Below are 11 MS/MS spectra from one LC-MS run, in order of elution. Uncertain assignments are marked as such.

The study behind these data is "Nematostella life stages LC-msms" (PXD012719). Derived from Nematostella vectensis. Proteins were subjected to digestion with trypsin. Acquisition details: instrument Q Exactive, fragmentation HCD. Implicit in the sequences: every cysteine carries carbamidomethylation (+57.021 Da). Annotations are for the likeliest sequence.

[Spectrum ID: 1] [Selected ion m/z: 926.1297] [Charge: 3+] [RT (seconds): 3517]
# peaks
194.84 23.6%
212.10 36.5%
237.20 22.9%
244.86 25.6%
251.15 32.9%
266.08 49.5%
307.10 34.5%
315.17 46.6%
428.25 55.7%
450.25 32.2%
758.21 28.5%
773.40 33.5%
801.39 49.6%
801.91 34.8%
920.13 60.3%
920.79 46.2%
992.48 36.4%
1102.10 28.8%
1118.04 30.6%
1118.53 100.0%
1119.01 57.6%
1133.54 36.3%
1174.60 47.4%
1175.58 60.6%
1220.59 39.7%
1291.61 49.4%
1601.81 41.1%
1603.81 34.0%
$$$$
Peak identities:
mz,ion
212.10,int. PN
251.15,int. IH
315.17,b3
428.25,b4
450.25,y3
773.40,y6
801.39,y14²⁺
920.13,parent-NH3³⁺
992.48,y18²⁺
1118.04,y20²⁺
1133.54,y9
1174.60,b11
1220.59,y10
1291.61,y11
1601.81,y14
ID: VSQLIHNSSAHPNVASCTVSVHFQR with an M+1 precursor, 0.85; alternatively VSQLIHN[Deamidated]SSAHPNVASCTVSVHFQR, 0.05
Intensity explained: 53%
Taxon: Nematostella vectensis
Order not shown by the fragments: V1-Q3, H6-N7, S8-H11, P12-V14, C17-V19, S20-H22, F23-R25

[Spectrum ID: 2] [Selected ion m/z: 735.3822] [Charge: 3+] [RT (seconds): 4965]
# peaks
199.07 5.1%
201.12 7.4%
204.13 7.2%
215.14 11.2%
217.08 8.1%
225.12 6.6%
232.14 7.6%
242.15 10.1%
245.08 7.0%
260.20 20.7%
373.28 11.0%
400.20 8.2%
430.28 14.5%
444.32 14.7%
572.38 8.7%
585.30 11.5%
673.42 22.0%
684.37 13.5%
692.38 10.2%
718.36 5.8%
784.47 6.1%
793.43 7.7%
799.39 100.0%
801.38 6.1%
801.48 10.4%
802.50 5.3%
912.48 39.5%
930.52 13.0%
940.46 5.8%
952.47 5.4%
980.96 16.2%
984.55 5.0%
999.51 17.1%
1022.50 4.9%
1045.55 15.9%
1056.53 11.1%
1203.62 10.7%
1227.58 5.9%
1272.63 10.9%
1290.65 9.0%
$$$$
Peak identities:
mz,ion
199.07,int. TD-H2O
201.12,int. IS
217.08,int. TD
245.08,int. DE
260.20,y2
373.28,y3
400.20,b7²⁺
444.32,y4
572.38,y5
585.30,b5
673.42,y6
684.37,b6
799.39,b7
801.48,y7
912.48,b8
930.52,y8
999.51,b9
1045.55,y9
1056.53,b10
1203.62,y11
1290.65,y12
ID: AIRDEVDISGTDEQTQALLK with an M+2 precursor, 0.99
Intensity explained: 71%
Order not shown by the fragments: A1-E5, L19-K20

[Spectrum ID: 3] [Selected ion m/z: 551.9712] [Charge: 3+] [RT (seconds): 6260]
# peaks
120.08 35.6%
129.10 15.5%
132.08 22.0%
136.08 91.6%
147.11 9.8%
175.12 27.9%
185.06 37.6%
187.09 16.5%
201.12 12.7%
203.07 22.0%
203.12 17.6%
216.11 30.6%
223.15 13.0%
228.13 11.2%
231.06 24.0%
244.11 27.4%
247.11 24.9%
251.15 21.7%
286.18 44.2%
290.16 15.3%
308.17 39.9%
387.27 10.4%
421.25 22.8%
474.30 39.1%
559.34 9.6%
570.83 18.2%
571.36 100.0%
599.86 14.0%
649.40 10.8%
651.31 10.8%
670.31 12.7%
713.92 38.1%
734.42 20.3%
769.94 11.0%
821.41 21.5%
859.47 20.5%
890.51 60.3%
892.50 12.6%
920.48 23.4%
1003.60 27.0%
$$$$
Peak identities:
mz,ion
136.08,Y immonium
175.12,y1
203.07,a2
223.15,int. IH-CO
231.06,b2
251.15,int. IH
286.18,y5²⁺
308.17,int. GIH
387.27,y3
421.25,int. IGIH
474.30,y4
570.83,y10²⁺
571.36,y5
651.31,b6
734.42,y6
769.94,y14²⁺
821.41,b8
890.51,y8
920.48,b9
1003.60,y9
ID: DDIGIHIGVYPSVLR, 0.99
Intensity explained: 62%
Taxon: Nematostella vectensis
Peptide ends: one end was not made by the enzyme
Order not shown by the fragments: I3-I5, V13-L14

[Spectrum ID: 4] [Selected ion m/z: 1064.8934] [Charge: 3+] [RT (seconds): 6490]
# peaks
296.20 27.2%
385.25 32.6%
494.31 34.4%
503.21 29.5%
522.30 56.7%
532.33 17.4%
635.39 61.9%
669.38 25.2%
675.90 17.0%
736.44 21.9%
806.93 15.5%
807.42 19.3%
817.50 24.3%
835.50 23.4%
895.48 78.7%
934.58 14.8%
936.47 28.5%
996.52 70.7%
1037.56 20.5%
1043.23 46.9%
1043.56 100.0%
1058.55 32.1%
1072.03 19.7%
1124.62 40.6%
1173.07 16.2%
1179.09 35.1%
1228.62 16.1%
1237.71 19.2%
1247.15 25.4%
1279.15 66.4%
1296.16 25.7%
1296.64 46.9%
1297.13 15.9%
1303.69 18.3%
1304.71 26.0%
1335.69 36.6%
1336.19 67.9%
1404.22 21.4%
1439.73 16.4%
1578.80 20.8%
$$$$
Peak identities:
mz,ion
296.20,b3-H2O
385.25,y3
494.31,a5
522.30,b5
532.33,y4
635.39,b6
669.38,y5
675.90,y11²⁺
736.44,b7
806.93,y13²⁺
807.42,y13²⁺ isotope
817.50,b8-H2O
835.50,b8
895.48,y7
934.58,b9
996.52,y8
1043.23,parent-CH4SO³⁺
1043.56,parent-CH4SO³⁺ isotope
1058.55,parent-H2O³⁺
1124.62,y9
1179.09,y19²⁺
1228.62,y20²⁺
1237.71,y10
1247.15,y21-CH4SO²⁺
1279.15,y21²⁺
1303.69,y22-CH4SO²⁺
1335.69,y22²⁺
1336.19,y22²⁺ isotope
1404.22,b24²⁺
1439.73,y24²⁺
ID: VTLAHLTVVQELCDM[Oxidation]DLLKTPEHFPIR with an M+1 precursor, 0.99
Intensity explained: 81%
Taxon: Nematostella vectensis
Order not shown by the fragments: V1-L3, A4-H5, Q10-D14, M15-D16, P21-E22, P25-R27

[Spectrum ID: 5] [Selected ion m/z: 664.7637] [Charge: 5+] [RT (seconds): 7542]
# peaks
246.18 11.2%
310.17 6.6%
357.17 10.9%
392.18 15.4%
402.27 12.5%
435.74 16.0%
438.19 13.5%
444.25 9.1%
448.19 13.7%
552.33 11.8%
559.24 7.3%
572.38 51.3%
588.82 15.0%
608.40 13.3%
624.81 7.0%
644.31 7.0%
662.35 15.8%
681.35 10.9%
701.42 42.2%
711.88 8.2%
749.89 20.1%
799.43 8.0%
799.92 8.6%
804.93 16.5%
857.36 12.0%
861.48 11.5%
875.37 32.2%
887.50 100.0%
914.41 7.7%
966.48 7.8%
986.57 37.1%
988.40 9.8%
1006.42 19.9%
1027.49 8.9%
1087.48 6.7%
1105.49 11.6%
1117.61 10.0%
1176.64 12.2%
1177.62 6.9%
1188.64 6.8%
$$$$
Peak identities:
mz,ion
310.17,y2
588.82,y10²⁺
662.35,y11²⁺
711.88,y12²⁺
749.89,b13²⁺
799.43,b14²⁺
804.93,y14²⁺
861.48,y15²⁺
966.48,y8
1176.64,y10
ID: IKGILDVMKPCQDVLSVVFPIKLDNGEYK with an M+1 precursor, 0.90
Intensity explained: 19%
Taxon: Nematostella vectensis
Order not shown by the fragments: I1-D13, S16-V17, P20-I21, K22-E27, Y28-K29

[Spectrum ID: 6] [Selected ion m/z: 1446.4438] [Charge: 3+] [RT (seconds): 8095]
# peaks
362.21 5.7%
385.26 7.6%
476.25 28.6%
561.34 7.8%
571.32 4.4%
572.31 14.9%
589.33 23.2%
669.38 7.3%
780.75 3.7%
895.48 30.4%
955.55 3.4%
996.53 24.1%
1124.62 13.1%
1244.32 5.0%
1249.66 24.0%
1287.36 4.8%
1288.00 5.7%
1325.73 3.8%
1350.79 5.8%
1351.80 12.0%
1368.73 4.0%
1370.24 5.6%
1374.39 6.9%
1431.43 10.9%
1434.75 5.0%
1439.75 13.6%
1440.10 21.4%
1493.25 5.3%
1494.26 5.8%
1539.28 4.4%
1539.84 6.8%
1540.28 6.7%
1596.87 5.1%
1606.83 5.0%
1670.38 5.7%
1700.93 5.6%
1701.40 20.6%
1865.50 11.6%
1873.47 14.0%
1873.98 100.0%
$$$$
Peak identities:
mz,ion
362.21,b3
385.26,y3
476.25,b4
561.34,a5
571.32,b5-H2O
572.31,b5-NH3
589.33,b5
669.38,y5
895.48,y7
996.53,y8
1124.62,y9
1350.79,y11
1351.80,y11 isotope
1370.24,b24²⁺
1374.39,y35³⁺
1439.75,parent-H2O³⁺
1440.10,parent-NH3³⁺
1493.25,b26²⁺
1539.28,y26²⁺
1596.87,y13
1670.38,b29²⁺
1701.40,y29²⁺
1865.50,y32-NH3²⁺
1873.98,y32²⁺
ID: TLFNIPFTPKVTLAHLTVVQ[Deamidated]ELCDMDLLKTPEHFPIR with an M+2 precursor, 0.75; alternatively TLFNIPFTPKVTLAHLTVVQELCDMDLLKTPEHFPIR with an M+3 precursor, 0.15
Taxon: Nematostella vectensis

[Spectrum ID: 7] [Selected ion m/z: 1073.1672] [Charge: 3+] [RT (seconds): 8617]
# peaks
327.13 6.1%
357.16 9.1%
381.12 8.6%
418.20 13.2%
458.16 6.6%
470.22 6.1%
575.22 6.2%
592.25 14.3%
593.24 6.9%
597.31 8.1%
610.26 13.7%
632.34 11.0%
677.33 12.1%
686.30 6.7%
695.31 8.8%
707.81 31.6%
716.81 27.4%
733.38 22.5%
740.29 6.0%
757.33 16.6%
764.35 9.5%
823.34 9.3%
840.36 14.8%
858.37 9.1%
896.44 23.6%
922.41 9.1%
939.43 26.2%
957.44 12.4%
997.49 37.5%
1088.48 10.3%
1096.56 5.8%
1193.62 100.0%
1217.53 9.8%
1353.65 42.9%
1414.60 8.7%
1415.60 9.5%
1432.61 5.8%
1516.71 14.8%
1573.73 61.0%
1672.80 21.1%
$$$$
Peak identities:
mz,ion
357.16,int. CPV
381.12,int. GYC
418.20,y3
470.22,b8-H2O²⁺
592.25,b5-H2O
597.31,y10²⁺
610.26,b5
632.34,y5
677.33,y11²⁺
707.81,b12-H2O²⁺
716.81,b12²⁺
733.38,y6
740.29,b6-NH3
757.33,b6
764.35,b13-H2O²⁺
840.36,b7-H2O
858.37,b7
896.44,y7
939.43,b8-H2O
957.44,b8
997.49,y8
1088.48,b9
1096.56,y9
1193.62,y10
1217.53,b10
1353.65,y11
1414.60,b12-H2O
1415.60,b12-NH3
1432.61,b12
1516.71,y12
1573.73,y13
1672.80,y14
ID: [Carbamyl]-HENSVFTVMENTLVGYCPVTYTTLNER, 0.85
Intensity explained: 91%
Taxon: Nematostella vectensis
Order not shown by the fragments: H1-V5, N11-T12, T23-L24, N25-R27

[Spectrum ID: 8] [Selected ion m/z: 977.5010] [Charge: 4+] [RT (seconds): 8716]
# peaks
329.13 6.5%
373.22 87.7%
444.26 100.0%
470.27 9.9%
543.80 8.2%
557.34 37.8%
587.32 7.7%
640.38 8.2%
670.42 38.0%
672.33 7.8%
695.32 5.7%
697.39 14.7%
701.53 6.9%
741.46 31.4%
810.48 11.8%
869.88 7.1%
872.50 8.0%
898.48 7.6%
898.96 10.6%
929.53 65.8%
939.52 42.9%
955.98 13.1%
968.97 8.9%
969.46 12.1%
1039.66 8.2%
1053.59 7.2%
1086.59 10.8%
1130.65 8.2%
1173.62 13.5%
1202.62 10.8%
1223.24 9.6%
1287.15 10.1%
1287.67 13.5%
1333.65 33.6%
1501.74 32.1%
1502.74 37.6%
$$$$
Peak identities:
mz,ion
329.13,int. CPA
373.22,y3
444.26,y4
470.27,b9²⁺
543.80,b10²⁺
557.34,y5
587.32,b11²⁺
640.38,b6
670.42,y6
672.33,int. PFPTTQ
697.39,b7
741.46,y7
810.48,b8
872.50,y8
929.53,y9
939.52,b9
1086.59,b10
1173.62,b11
1202.62,y23²⁺
1333.65,b12
1501.74,b14
1502.74,b14 isotope
ID: RVIEAAGLEFSCPAPFPTTQGVQSMTSLGMALLAPTR with an M+2 precursor, 0.90
Intensity explained: 83%
Taxon: Nematostella vectensis
Order not shown by the fragments: R1-A6, P13-A14, P15-L28, P35-R37

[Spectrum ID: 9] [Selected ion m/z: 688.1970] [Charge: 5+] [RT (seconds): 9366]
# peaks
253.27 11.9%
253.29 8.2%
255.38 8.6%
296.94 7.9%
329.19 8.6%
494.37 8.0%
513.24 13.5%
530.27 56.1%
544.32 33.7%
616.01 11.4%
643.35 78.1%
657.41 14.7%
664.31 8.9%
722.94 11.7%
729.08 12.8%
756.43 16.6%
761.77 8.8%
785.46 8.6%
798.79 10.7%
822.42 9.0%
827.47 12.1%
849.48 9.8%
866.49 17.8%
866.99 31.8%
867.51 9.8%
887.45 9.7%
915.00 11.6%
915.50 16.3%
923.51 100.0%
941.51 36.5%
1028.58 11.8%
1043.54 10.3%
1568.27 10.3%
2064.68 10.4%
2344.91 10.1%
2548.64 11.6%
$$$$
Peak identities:
mz,ion
329.19,y3
513.24,y5-NH3
530.27,y5
616.01,b16³⁺
643.35,y6
722.94,b12²⁺
756.43,y7
761.77,b20³⁺
827.47,y8
866.49,b15²⁺
866.99,b15²⁺ isotope
915.00,b16-NH3²⁺
915.50,b16-NH3²⁺ isotope
923.51,b16²⁺
941.51,y9
1028.58,b18²⁺
ID: IIKHSFEIIHLLTGENPLQVLVNAIINSGPR with an M+1 precursor, 0.90
Intensity explained: 66%
Taxon: Nematostella vectensis
Order not shown by the fragments: I1-L12, T13-E15, P17-L18, Q19-V20, L21-V22, N27-S28, G29-R31

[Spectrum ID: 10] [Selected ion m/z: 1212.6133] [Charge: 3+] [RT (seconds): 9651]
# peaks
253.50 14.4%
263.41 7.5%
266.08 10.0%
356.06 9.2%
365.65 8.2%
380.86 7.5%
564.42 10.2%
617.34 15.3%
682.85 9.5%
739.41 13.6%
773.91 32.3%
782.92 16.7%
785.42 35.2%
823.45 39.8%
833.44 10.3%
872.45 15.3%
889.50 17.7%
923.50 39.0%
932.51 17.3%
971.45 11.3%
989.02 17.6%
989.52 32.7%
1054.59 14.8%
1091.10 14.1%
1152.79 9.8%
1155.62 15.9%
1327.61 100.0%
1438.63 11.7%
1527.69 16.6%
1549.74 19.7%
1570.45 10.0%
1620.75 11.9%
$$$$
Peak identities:
mz,ion
617.34,b10²⁺
739.41,b12²⁺
773.91,b13-H2O²⁺
782.92,b13²⁺
785.42,y8
823.45,b14-H2O²⁺
872.45,y9
923.50,b16-H2O²⁺
932.51,b16²⁺
989.02,b17-H2O²⁺
989.52,b17-NH3²⁺
1054.59,b18²⁺
1327.61,y13
1438.63,y14-H2O
1527.69,y15
ID: WRPIHTVETIMLSVISMLAEPNDESPANVDAAK with an M+1 precursor, 0.90
Intensity explained: 68%
Taxon: Nematostella vectensis
Order not shown by the fragments: W1-I10, M11-L12, V14-S16, M17-L18, A19-E20, P21-E24, P26-K33

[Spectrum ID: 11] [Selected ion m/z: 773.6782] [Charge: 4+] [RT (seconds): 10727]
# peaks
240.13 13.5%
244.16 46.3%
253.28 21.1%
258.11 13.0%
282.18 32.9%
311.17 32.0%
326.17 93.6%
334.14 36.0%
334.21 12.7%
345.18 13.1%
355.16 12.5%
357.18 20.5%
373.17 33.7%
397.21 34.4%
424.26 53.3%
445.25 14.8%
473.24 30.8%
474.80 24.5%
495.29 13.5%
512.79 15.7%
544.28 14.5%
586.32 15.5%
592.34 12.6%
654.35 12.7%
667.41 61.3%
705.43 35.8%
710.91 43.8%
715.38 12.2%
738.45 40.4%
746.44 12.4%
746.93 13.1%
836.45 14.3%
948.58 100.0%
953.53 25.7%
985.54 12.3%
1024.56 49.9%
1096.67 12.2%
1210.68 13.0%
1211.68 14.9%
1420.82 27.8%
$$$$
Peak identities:
mz,ion
240.13,int. APA
244.16,y2
258.11,int. ADA
282.18,int. PLA
311.17,int. APAA
326.17,int. PID
334.14,int. FAD
334.21,y7²⁺
345.18,a4
355.16,b4-H2O
357.18,int. DAAV
373.17,b4
397.21,int. APID
424.26,int. PAAAI
473.24,int. PIDF
474.80,y10²⁺
654.35,b7
667.41,y7
710.91,y14²⁺
738.45,y8
746.44,y15²⁺
746.93,y15²⁺ isotope
836.45,b9-H2O
948.58,y10
953.53,b10
1024.56,b11
1210.68,y12
1211.68,y12 isotope
1420.82,y14
ID: N[Deamidated]GVTPLASIVAFADAAVAPIDFPIAPAAAIPK with an M+2 precursor, 0.90
Intensity explained: 84%
Taxon: Nematostella vectensis
Order not shown by the fragments: N1-T4, P5-A7, S8-V10, F12-V17, P19-I20, D21-F22, P23-I24, P26-I30, P31-K32